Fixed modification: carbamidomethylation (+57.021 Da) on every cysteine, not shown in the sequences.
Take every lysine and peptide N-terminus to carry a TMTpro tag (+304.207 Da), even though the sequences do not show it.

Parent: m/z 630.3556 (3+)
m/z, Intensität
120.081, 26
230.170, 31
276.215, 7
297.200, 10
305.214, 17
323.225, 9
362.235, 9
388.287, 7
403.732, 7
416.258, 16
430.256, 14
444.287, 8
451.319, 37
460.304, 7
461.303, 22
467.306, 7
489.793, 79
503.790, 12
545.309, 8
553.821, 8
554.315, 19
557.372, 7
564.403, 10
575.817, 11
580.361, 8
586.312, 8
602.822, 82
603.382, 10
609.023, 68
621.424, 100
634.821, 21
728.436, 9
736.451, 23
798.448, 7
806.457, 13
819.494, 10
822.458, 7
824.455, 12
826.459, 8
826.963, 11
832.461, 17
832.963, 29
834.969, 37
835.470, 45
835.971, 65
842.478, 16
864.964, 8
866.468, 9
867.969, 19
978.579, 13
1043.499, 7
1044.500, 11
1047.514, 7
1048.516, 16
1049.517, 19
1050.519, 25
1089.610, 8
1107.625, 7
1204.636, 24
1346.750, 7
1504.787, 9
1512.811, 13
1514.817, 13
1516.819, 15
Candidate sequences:
- RIGNNFM(ox)DGLK: very high, 99%
Chemical formula: C70[13C]14H139N19[15N]4O23S
Calculated monoisotopic mass: 1888.0486 Da
Precursor error: -1.9 ppm
Matched intensity: 32%
Source protein: Calponin-1 (CNN1, P51911)
Position in protein: 45-55
Taxon: Homo sapiens
Observed mass: 1888.045 Da
Marked peaks:
ion	m/z
y1+ +K	451.32
y2+ +L	564.40
y3+ +G	621.42
y4+ +D	736.45
b5++	430.26
b6++ +F	503.79
b8++ +M(ox)D	634.82
b2-NH3+	557.37
b4-NH3+	728.44
b5-NH3+	842.48
b7-CH4SO+	1089.61
b8-CH4SO+	1204.64
prec-CH4SO+++	609.02
F immonium	120.08
cleaved tag	305.21

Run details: Sample species: Homo sapiens. The enzyme used for digestion was trypsin. Setup: Orbitrap Exploris 480, HCD.